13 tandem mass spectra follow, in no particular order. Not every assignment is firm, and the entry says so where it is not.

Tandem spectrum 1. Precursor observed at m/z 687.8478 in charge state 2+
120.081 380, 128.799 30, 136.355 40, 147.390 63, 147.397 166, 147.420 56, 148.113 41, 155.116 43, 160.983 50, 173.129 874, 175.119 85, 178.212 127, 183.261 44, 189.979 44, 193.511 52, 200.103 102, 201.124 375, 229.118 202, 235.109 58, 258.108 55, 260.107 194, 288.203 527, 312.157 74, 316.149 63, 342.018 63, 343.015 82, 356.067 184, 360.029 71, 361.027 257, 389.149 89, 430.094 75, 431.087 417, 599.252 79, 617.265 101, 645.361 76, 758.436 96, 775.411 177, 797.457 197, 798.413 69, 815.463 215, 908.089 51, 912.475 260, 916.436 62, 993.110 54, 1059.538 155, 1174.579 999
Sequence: SIDFD[-18.0106]GLIEDLR
Match confidence: highly likely, 90%
Formula: C61H95N15O21 | Intensity explained: 62% | Protein match: Aspartate aminotransferase (LOC113492937, A0A7E5VE02)
Marked peaks: 120.081 immonium F, 173.129 a2, 175.119 y1, 201.124 b2, 229.118 internal ID, 288.203 y2, 316.149 b3, 599.252 b6-H2O, 617.265 b6, 645.361 y5, 758.436 y6, 797.457 y7-H2O, 815.463 y7, 912.475 y8, 1059.538 y9, 1174.579 y10

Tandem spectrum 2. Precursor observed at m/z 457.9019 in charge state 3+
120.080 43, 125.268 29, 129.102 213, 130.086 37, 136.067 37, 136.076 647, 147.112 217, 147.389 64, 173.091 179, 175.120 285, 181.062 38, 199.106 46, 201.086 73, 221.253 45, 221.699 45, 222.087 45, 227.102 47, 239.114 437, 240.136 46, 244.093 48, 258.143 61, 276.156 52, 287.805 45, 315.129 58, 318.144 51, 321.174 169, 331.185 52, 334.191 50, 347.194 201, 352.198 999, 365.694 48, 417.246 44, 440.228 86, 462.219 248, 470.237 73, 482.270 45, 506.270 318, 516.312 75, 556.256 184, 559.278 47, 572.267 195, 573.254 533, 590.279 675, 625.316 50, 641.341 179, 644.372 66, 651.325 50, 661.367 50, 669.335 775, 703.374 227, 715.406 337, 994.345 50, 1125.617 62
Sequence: THLPGYIQN[+0.9840]AEK
Match confidence: almost certain, 99%
Formula: C61H94N16O20 | Intensity explained: 72% | Protein match: Peroxiredoxin-5 (LOC113497711, A0A7E5VYL1)
Marked peaks: 129.102 y1-H2O, 130.086 y1-NH3, 136.076 immonium Y, 147.112 y1, 173.091 internal AE-CO, 201.086 internal AE, 239.114 b2, 244.093 internal QN[+0.9840], 258.143 y2-H2O, 276.156 y2, 315.129 internal QN[+0.9840]A, 318.144 internal PGY, 334.191 b3-H2O, 347.194 y3, 352.198 b3, 462.219 y4, 506.270 b5, 572.267 y5-H2O, 573.254 y5-NH3, 590.279 y5, 641.341 a6, 651.325 b6-H2O, 669.335 b6

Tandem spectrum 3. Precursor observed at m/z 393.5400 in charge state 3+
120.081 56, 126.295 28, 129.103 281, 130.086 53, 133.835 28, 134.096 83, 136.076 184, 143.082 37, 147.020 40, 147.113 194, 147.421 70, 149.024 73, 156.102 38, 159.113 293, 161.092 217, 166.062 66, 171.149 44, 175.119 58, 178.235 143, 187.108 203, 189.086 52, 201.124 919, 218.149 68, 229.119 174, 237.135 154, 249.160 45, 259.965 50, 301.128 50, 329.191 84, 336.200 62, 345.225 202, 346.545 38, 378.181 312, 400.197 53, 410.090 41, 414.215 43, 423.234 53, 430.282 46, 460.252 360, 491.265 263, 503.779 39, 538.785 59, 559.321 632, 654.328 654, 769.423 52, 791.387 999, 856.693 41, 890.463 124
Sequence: TSVVHYIC[+57.0215]AK selected as M+1
Match confidence: almost certain, 99%
Formula: C52H84N14O15S | Intensity explained: 67% | Protein match: Group XV phospholipase A2-like (LOC113493076, A0A7E5VEK8)
Marked peaks: 129.103 y1-H2O, 130.086 y1-NH3, 136.076 immonium Y, 147.113 y1, 159.113 internal SV-CO, 161.092 a2, 187.108 internal SV, 189.086 b2, 201.124 y2-NH3, 218.149 y2, 237.135 internal VH, 301.128 internal HY, 378.181 y3, 400.197 internal VHY, 414.215 internal HYI, 423.234 internal SVVH, 491.265 y4, 538.785 y9 2+, 654.328 y5, 791.387 y6, 890.463 y7

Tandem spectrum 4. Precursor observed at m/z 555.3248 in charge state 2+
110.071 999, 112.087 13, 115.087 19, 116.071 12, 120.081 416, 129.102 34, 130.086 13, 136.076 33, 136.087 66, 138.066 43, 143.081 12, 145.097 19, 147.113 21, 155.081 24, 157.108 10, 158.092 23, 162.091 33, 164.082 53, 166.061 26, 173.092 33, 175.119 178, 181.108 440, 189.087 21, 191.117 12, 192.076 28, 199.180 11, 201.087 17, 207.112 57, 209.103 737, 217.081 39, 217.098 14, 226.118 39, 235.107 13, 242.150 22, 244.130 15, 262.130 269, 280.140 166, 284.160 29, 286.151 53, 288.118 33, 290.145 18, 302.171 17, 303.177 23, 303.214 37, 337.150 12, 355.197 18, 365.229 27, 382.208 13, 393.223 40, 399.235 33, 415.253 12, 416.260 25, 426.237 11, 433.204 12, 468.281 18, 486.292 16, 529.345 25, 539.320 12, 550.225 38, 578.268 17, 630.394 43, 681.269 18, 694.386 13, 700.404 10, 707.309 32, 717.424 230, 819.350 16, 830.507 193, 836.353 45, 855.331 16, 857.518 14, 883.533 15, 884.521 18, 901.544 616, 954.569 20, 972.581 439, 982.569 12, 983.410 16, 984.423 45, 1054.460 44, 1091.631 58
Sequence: HAAISTLLQR
Match confidence: almost certain, 99%
Formula: C48H84N16O14 | Intensity explained: 74%
Marked peaks: 110.071 immonium H, 112.087 immonium R-NH3, 115.087 internal AA-CO, 143.081 internal AA, 157.108 y1-H2O, 158.092 y1-NH3, 175.119 y1, 181.108 a2, 189.087 internal ST, 209.103 b2, 242.150 internal LQ, 262.130 b3-H2O, 280.140 b3, 284.160 internal IST-H2O, 286.151 y2-NH3, 302.171 internal IST, 303.177 y2, 365.229 a4, 393.223 b4, 399.235 y3-NH3, 415.253 internal ISTL, 416.260 y3, 529.345 y4, 630.394 y5, 694.386 b7, 700.404 y6-NH3, 717.424 y6, 830.507 y7, 883.533 y8-H2O, 884.521 y8-NH3, 901.544 y8, 954.569 y9-H2O, 972.581 y9

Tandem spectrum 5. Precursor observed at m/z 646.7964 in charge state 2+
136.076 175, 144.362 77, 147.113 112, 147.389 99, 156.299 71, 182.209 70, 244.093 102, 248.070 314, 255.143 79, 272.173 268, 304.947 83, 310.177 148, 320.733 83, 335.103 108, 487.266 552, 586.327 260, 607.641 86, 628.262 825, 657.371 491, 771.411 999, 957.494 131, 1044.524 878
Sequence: SC[+57.0215]SWNAVSQPR selected as M+1
Match confidence: almost certain, 99%
Formula: C53H82N18O18S | Intensity explained: 68% | Protein match: Cytokine receptor (LOC113492128, A0A7E5VAE2)
Marked peaks: 248.070 b2, 255.143 y2-NH3, 272.173 y2, 335.103 b3, 487.266 y4, 586.327 y5, 657.371 y6, 771.411 y7, 957.494 y8, 1044.524 y9

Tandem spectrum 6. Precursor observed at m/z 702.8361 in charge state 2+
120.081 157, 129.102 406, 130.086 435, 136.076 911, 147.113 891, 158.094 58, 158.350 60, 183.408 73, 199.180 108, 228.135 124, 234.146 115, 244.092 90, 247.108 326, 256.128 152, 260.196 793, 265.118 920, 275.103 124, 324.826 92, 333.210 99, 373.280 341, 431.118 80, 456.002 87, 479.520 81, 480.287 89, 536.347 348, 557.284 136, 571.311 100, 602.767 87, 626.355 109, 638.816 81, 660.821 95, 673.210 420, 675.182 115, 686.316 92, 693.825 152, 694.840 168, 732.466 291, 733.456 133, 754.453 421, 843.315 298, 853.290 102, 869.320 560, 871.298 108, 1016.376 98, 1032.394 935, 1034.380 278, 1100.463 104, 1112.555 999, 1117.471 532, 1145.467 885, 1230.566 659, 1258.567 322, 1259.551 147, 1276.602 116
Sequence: EYNEDPVYLLK plus a sodium ion in place of a proton (+21.982 Da), site not determined
Match confidence: highly likely, 90%
Marked peaks: 129.102 y1-H2O, 130.086 y1-NH3, 136.076 immonium Y, 147.113 y1, 260.196 y2, 265.118 a2, 275.103 b2-H2O, 373.280 y3, 536.347 y4, 673.210 b5, 693.825 parent-H2O 2+, 732.466 y6, 869.320 b7, 1032.394 b8, 1112.555 y9, 1145.467 b9, 1230.566 a10, 1258.567 b10

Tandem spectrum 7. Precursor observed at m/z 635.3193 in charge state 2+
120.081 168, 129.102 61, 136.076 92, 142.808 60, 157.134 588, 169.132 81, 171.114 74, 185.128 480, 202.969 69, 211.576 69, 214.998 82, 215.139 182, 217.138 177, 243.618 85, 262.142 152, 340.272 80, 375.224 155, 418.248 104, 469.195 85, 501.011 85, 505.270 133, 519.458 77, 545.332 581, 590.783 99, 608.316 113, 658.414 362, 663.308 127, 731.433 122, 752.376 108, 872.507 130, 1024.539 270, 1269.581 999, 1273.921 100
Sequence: KMSSQTTSRDK selected as M+1
Match confidence: about even, 60%
Marked peaks: 129.102 y1-H2O, 262.142 y2, 418.248 y3, 505.270 y4, 663.308 b6

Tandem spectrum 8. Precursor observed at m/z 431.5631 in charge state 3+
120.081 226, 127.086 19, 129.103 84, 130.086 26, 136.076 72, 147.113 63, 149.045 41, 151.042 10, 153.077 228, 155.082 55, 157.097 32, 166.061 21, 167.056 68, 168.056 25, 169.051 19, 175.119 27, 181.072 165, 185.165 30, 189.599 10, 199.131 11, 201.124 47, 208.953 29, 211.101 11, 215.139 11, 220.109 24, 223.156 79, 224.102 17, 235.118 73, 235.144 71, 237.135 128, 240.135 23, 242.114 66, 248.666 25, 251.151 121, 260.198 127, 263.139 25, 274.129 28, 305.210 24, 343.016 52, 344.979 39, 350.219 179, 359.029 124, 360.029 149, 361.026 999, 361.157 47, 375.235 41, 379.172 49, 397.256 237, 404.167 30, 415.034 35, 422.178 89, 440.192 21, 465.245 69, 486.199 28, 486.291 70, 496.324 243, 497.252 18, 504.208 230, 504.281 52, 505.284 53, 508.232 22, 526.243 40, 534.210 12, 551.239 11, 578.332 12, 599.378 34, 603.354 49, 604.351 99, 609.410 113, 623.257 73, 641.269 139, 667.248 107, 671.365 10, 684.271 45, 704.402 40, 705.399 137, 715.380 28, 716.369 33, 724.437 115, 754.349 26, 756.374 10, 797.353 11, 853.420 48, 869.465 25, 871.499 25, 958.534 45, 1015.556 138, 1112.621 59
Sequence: [+43.0058]-HPGSFDIVHIK
Match confidence: highly likely, 90%
Formula: C59H89N17O16 | Intensity explained: 41%
Marked peaks: 120.081 immonium F, 129.103 y1-H2O, 130.086 y1-NH3, 147.113 y1, 153.077 a1, 181.072 b1, 199.131 y3 2+, 224.102 internal PGS-H2O, 242.114 internal PGS, 248.666 y4 2+, 260.198 y2, 305.210 y5 2+, 350.219 internal IVH, 397.256 y3, 404.167 b4-H2O, 422.178 b4, 465.245 internal DIVH, 496.324 y4, 504.208 internal PGSFD, 551.239 b5-H2O, 609.410 y5, 684.271 b6, 724.437 y6, 797.353 b7, 871.499 y7, 958.534 y8, 1015.556 y9, 1112.621 y10

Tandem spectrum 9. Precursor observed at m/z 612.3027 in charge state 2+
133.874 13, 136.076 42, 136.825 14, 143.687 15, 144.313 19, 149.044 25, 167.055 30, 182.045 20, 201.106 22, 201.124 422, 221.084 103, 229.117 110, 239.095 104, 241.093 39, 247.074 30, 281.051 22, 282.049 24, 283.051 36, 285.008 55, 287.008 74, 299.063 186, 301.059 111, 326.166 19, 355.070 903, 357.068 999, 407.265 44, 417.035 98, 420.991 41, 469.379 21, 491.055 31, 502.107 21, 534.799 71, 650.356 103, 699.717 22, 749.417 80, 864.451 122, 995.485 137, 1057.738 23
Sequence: DIMDVN[+0.9840]QIFK
Match confidence: more likely than not, 80%
Close rivals: DIMDVNQ[+0.9840]IFK [less likely, 20%]
The doubt is over which residue is modified.
Marked peaks for the first candidate: 201.124 a2, 229.117 b2, 407.265 y3, 650.356 y5, 749.417 y6, 864.451 y7, 995.485 y8

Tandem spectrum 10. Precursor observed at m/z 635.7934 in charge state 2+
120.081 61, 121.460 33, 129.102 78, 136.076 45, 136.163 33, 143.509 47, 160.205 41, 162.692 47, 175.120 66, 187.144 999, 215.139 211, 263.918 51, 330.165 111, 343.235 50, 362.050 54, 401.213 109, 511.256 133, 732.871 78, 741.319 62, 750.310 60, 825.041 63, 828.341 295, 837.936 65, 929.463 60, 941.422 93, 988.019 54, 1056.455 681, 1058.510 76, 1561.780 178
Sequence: TIDLSN[+0.9840]DSNYK
Match confidence: highly likely, 95%
Formula: C53H83N13O23 | Intensity explained: 69%
Marked peaks: 129.102 y1-H2O, 136.076 immonium Y, 187.144 a2, 215.139 b2, 330.165 b3, 511.256 y4, 741.319 y6, 828.341 y7, 941.422 y8, 1056.455 y9

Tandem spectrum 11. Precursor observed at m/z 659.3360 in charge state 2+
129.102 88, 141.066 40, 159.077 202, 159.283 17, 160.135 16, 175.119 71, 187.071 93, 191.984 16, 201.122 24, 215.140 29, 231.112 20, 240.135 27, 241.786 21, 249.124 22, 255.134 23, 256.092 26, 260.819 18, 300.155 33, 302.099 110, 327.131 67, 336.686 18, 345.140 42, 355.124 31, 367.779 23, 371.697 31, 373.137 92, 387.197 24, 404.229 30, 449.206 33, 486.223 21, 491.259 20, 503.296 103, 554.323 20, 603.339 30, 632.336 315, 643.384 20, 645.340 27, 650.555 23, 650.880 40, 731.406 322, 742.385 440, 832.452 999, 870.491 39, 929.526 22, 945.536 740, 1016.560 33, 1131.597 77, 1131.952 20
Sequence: ADN[+0.9840]AITVEVTQR
Match confidence: almost certain, 99%
Formula: C54H92N16O22 | Intensity explained: 73% | Protein match: E3 SUMO-protein ligase RanBP2-like (LOC113492734, A0A7E5VD10)
Marked peaks: 159.077 a2, 175.119 y1, 187.071 b2, 201.122 internal TV, 215.140 internal IT, 300.155 internal N[+0.9840]AI, 302.099 b3, 345.140 a4, 355.124 b4-H2O, 373.137 b4, 387.197 y3-NH3, 404.229 y3, 486.223 b5, 503.296 y4, 632.336 y5, 731.406 y6, 832.452 y7, 945.536 y8, 1131.597 y10

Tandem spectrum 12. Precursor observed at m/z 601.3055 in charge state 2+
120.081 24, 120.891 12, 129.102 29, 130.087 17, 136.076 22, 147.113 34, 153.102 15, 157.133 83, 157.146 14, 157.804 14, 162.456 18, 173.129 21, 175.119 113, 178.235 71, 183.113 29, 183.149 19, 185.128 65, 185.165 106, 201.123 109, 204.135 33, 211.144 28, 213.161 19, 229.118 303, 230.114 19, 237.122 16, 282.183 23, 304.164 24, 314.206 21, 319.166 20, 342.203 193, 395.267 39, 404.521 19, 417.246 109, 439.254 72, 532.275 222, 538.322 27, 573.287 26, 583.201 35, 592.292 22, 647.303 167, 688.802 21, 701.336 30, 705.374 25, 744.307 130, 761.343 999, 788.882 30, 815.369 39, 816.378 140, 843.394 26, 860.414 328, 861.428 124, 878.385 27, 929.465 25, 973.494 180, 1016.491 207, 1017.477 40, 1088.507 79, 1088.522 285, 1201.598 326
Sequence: LDLVNN[+0.9840]DIER
Match confidence: almost certain, 98%
Formula: C50H84N14O20 | Intensity explained: 60% | Protein match: Isoleucine--tRNA ligase, cytoplasmic (LOC113503469, A0A7E5WKN8)
Marked peaks: 175.119 y1, 185.165 internal LV-CO, 201.123 a2, 213.161 internal LV, 229.118 b2, 304.164 y2, 314.206 a3, 342.203 b3, 417.246 y3, 532.275 y4, 647.303 y5, 761.343 y6, 860.414 y7, 973.494 y8, 1088.522 y9

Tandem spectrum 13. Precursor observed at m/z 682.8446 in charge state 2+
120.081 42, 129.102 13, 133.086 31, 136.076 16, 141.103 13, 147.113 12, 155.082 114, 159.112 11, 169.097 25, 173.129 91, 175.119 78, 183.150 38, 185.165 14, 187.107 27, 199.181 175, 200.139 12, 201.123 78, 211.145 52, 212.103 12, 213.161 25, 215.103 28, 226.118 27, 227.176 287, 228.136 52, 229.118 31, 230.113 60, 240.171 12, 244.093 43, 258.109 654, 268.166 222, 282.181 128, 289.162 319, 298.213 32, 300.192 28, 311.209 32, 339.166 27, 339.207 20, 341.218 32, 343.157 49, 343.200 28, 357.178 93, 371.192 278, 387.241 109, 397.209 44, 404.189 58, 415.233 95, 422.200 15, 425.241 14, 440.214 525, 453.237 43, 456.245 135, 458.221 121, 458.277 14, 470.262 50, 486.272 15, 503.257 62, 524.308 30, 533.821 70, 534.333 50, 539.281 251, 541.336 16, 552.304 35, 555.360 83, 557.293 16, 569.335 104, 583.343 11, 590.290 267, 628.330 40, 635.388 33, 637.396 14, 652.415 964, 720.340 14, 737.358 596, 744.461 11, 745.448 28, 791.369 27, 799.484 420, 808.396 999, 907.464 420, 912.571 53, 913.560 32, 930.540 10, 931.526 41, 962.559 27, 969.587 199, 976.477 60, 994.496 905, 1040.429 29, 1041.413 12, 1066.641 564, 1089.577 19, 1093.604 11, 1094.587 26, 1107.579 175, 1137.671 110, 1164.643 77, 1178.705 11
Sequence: [+43.0058]-DVLSVAFSVDNR
Match confidence: more likely than not, 80%
Marked peaks: 120.081 immonium F, 159.112 internal SV-CO, 169.097 internal SV-H2O, 173.129 internal LS-CO, 175.119 y1, 185.165 internal VL-CO, 187.107 internal SV, 201.123 internal LS, 213.161 internal VL, 215.103 internal VD, 230.113 a2, 258.109 b2, 282.181 internal VLS-H2O, 289.162 y2, 300.192 internal VLS, 343.200 a3, 371.192 b3, 404.189 y3, 440.214 b4-H2O, 458.221 b4, 503.257 y4, 539.281 b5-H2O, 557.293 b5, 590.290 y5, 628.330 b6, 737.358 y6, 791.369 y7-NH3, 808.396 y7, 907.464 y8, 976.477 y9-H2O, 994.496 y9, 1089.577 y10-H2O, 1107.579 y10

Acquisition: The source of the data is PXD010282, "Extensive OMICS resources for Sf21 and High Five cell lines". The study covers Spodoptera frugiperda and Trichoplusia ni. Digest: trypsin. Peaks come from MaxQuant's processed lists, in which most multiply charged fragments are given as 1+.